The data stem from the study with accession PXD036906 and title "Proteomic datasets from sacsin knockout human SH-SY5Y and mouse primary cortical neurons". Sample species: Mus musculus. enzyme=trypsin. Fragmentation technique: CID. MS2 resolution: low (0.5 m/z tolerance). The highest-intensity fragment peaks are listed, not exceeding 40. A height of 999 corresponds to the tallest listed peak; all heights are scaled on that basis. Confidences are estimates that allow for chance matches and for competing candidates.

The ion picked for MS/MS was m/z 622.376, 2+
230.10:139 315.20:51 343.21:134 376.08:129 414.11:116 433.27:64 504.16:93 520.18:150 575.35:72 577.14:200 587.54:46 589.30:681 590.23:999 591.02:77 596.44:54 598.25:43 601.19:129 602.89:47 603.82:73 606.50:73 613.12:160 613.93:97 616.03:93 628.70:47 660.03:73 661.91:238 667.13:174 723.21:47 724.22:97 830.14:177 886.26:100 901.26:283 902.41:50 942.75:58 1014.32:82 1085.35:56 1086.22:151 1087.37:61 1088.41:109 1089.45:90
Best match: (tmt)-LAYFSGK(tmt)
Certainty: 99%
Chemical formula: C54[13C]8H96N10[15N]2O14
Share of listed intensity explained: 32%
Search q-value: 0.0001
Protein: Low-density lipoprotein receptor-related protein 12 (Lrp12, Q8BUJ9)
Protein's organism: Mus musculus
Matched peaks: y6 (901.26) | b3 (577.14) | y5 (830.14) | y4 (667.13) | parent-H2O²⁺ (613.12) | y3 (520.18) | b1 (343.21) | y1 (376.08) | b2 (414.11) | b4 (724.22) | y2 (433.27) | a1 (315.20) | y6+i (902.41)